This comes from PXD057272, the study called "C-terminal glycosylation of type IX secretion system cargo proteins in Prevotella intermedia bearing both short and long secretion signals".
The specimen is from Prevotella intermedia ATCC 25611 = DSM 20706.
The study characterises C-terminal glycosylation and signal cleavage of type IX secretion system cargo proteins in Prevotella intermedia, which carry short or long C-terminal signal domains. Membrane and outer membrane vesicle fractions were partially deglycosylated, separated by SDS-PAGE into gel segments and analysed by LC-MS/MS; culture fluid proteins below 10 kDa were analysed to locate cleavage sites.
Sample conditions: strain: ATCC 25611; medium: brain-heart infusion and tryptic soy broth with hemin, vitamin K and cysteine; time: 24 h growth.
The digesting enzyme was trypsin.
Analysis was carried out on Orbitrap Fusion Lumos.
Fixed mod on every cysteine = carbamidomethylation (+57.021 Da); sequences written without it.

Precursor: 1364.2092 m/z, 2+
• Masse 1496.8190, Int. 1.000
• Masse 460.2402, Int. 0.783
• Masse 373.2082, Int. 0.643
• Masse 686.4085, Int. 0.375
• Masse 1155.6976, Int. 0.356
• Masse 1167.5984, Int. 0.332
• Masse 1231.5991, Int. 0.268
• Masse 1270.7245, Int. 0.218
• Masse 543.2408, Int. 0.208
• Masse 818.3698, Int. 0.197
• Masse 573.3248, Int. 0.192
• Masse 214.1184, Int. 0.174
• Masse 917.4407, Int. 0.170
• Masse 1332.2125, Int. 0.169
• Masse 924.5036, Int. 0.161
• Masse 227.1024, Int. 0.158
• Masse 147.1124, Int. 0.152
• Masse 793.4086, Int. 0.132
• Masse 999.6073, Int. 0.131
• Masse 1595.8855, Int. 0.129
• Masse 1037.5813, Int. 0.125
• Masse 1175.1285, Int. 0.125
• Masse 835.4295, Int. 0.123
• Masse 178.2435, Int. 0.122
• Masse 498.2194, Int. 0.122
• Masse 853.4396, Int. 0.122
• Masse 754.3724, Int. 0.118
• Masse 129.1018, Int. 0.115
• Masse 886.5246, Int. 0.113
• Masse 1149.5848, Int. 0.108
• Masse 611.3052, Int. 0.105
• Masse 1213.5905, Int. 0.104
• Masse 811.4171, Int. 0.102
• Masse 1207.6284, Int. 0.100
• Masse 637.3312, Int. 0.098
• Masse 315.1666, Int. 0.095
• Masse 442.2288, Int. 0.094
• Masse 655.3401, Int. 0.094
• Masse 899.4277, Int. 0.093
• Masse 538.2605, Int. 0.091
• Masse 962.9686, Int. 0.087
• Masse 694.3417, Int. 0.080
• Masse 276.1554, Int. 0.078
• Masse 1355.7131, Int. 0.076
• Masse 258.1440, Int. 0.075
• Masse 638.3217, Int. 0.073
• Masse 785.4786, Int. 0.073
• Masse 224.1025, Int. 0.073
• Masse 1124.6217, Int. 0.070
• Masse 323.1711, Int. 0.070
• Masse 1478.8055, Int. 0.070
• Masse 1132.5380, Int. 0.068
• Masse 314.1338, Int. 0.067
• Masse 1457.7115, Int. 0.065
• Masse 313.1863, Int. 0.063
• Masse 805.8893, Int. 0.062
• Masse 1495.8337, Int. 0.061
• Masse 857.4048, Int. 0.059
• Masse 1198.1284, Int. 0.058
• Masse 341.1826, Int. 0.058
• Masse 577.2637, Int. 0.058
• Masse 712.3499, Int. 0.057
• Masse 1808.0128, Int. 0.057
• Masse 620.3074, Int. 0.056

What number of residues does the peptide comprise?
The peptide is 26 residues long.

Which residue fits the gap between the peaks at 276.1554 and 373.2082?
The residue matching the gap of 97.0528 is proline (P), residue mass 97.0528.

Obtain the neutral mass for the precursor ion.
Subtract 1.00728 from the m/z and multiply the result by 2: 2726.404 Da.

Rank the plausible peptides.
VNTPGSVSDM(+15.99)KVPEN(+0.98)GVLTVLISPEK [very strong, 99%]

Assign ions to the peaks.
129.1018: y(1)-H2O+, 147.1124: y(1)+, 214.1184: b(2)+, 227.1024: internal PE, 258.1440: y(2)-H2O+, 276.1554: y(2)+, 314.1338: internal SPE, 315.1666: b(3)+, 341.1826: internal PGSV, 373.2082: y(3)+, 442.2288: y(4)-H2O+, 460.2402: y(4)+, 498.2194: internal PEN(+0.98)GV, 538.2605: b(6)-H2O+, 543.2408: internal PGSVSD, 573.3248: y(5)+, 611.3052: internal PEN(+0.98)GVL, 637.3312: b(7)-H2O+, 655.3401: b(7)+, 686.4085: y(6)+, 785.4786: y(7)+, 857.4048: b(9)+, 886.5246: y(8)+, 962.9686: b(19)-H2O++, 999.6073: y(9)+, 1132.5380: b(11)+, 1155.6976: y(11)+, 1167.5984: b(12)-CH4SO+, 1198.1284: y(23)-H2O++, 1213.5905: b(12)-H2O+, 1231.5991: b(12)+, 1270.7245: y(12)+, 1332.2125: p-CH4SO++, 1478.8055: y(14)-H2O+, 1496.8190: y(14)+, 1595.8855: y(15)+

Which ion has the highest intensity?
It is y(14)+ at m/z 1496.8190: the last 14 residues (PENGVLTVLISPEK), charge 1+.